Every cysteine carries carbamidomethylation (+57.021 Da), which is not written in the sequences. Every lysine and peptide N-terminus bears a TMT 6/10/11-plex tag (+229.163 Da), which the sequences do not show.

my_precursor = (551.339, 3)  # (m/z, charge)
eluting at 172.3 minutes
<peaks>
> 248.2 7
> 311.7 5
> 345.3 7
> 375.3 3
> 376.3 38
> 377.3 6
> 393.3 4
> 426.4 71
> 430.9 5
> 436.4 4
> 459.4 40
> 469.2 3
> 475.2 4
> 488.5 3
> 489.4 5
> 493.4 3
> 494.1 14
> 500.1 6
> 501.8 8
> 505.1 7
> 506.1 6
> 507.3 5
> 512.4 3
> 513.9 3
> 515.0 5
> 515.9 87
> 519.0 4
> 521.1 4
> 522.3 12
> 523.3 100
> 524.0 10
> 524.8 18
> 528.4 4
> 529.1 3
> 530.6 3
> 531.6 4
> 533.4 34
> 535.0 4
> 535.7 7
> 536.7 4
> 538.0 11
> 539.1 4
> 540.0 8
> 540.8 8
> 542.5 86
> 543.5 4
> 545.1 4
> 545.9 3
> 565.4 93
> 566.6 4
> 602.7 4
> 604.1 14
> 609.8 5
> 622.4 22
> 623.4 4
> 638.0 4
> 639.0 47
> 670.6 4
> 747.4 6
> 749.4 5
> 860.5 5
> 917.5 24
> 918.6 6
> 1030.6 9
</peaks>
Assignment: TMWVIGLVFK
Match probability: 99%
Molecular formula: C75[13C]8H132N14[15N]2O16S
Monoisotopic mass: 1650.9937 Da
Bonds covered: 6 of 9
Taxon: Homo sapiens
Measured neutral mass: 1650.995 Da
Residues whose order the peaks leave open: T1-V4
Ion assignments: 376.3 (y1); 377.3 (y1 M+1); 459.4 (b6++); 515.9 (b7++); 523.3 (y2); 565.4 (b8++); 622.4 (y3); 623.4 (y3 M+1); 639.0 (b9++); 747.4 (b4); 860.5 (b5); 917.5 (b6); 918.6 (b6 M+1); 1030.6 (b7)

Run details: The sample was prepared from Homo sapiens. Recorded for this sample: material: cells; health: high grade serous ovarian cancer; extract: acetyl-lysine peptide enrichment (acetylome); multiplexed conditions: cell line pairs (platinum-sensitive and resistant), carboplatin 8 h, 24 h or vehicle, plus bridge channel. The protease used was trypsin. The mass spectrometer used was Orbitrap Fusion, with CID as the fragmentation method. Fragment m/z values are accurate only to about 0.5.